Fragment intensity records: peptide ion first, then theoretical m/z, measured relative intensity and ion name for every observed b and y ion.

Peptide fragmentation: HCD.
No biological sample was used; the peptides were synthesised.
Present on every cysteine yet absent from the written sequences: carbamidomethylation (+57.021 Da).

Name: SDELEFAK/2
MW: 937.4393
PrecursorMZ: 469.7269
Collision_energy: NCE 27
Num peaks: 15
147.113 14 y1
203.066 80 b2
218.150 17 y2
304.176 1 y5^2
332.109 26 b3
365.218 32 y3
368.697 1 y6^2
426.211 2 y7^2
445.193 4 b4
494.261 45 y4
574.235 2 b5
607.345 65 y5
721.304 1 b6
736.388 100 y6
851.415 28 y7

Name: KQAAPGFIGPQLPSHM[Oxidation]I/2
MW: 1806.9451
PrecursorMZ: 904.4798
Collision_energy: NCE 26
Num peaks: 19
257.161 12 b2
279.137 13 y2
328.198 20 b3
399.235 92 b4
416.196 11 y3
600.281 100 y5
700.378 18 b7
705.366 18 y13^2
713.365 12 y6
765.415 28 b15^2
813.462 43 b8
838.932 56 b16^2
840.432 8 y16^2
938.476 19 y8
995.498 38 y9
1095.595 7 b11
1108.582 13 y10
1208.679 48 b12
1409.725 51 y13

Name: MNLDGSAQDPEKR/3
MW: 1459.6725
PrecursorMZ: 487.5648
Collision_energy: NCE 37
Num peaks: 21
152.111 1 y2^2
175.119 22 y1
246.091 21 b2
265.158 9 y4^2
303.214 25 y2
359.175 1 b3
386.701 2 y6^2
422.220 7 y7^2
432.257 4 y3
465.736 5 y8^2
494.246 13 y9^2
529.309 100 y4
551.760 8 y10^2
608.302 3 y11^2
644.336 17 y5
665.323 1 y12^2
772.395 15 y6
843.432 11 y7
930.464 4 y8
987.485 11 y9
1102.512 10 y10

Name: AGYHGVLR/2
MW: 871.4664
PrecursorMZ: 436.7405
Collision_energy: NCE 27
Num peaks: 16
129.066 3 b2
175.119 37 y1
288.203 6 y2
291.180 100 y5^2
292.129 2 b3
372.711 25 y6^2
387.271 5 y3
401.222 31 y7^2
429.188 15 b4
444.293 81 y4
486.210 3 b5
581.352 41 y5
585.278 5 b6
698.362 8 b7
744.415 12 y6
801.437 4 y7

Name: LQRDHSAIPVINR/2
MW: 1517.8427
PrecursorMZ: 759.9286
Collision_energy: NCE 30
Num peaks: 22
175.119 73 y1
242.150 8 b2
289.162 12 y2
398.251 23 b3
402.246 7 y3
461.249 22 b8^2
509.775 16 b9^2
513.278 100 b4
559.309 13 b10^2
598.367 65 y5
639.357 14 y11^2
672.873 11 b12^2
703.387 10 y12^2
782.488 18 y7
808.406 12 b7
869.520 21 y8
921.490 70 b8
1006.579 82 y9
1117.611 11 b10
1121.606 28 y10
1230.695 9 b11
1344.738 25 b12

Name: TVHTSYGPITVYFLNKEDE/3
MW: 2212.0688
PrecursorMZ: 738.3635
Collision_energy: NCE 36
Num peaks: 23
148.060 32 y1
201.123 17 b2
263.087 18 y2
338.182 35 b3
373.677 5 b7^2
374.180 3 y6^2
422.203 35 b8^2
439.230 19 b4
478.745 4 b9^2
520.225 26 y4
526.262 15 b5
529.269 19 b10^2
634.268 43 y5
689.325 18 b6
746.347 100 b7
747.352 73 y6
843.400 6 b8
894.420 29 y7
956.484 19 b9
1057.484 29 y8
1156.600 12 b11
1257.600 2 y10
1319.663 4 b12

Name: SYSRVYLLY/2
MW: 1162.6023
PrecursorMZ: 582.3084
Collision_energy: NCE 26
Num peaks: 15
182.081 54 y1
251.103 2 b2
295.165 26 y2
338.135 1 b3
378.687 5 b6^2
408.249 2 y3
435.229 14 b7^2
491.771 6 b8^2
494.236 3 b4
593.304 4 b5
756.367 19 b6
826.482 1 y6
869.452 100 b7
913.514 12 y7
982.536 83 b8

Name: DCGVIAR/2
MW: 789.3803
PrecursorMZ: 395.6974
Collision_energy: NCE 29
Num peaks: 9
175.119 18 y1
246.156 14 y2
276.065 12 b2
333.086 7 b3
338.184 4 y6^2
359.240 34 y3
458.309 13 y4
515.330 100 y5
675.361 1 y6

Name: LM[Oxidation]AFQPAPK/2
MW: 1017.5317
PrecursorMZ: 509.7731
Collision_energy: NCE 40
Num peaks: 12
147.113 13 y1
244.166 100 y2
261.127 16 b2
315.203 10 y3
332.164 11 b3
412.255 56 y4
479.232 4 b4
540.314 1 y5
607.291 3 b5
687.382 9 y6
758.420 20 y7
905.455 1 y8

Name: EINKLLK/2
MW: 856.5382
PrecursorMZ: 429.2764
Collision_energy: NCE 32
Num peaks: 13
147.113 100 y1
260.197 44 y2
308.213 11 y5^2
356.224 33 b6^2
357.177 4 b3
364.755 12 y6^2
373.281 37 y3
485.272 6 b4
501.376 22 y4
598.356 18 b5
615.419 85 y5
711.440 8 b6
728.503 8 y6

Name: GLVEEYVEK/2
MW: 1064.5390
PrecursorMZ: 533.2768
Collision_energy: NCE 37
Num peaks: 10
147.113 28 y1
171.113 86 b2
270.181 11 b3
276.155 63 y2
375.224 50 y3
399.224 1 b4
538.287 50 y4
667.330 58 y5
796.372 100 y6
895.441 54 y7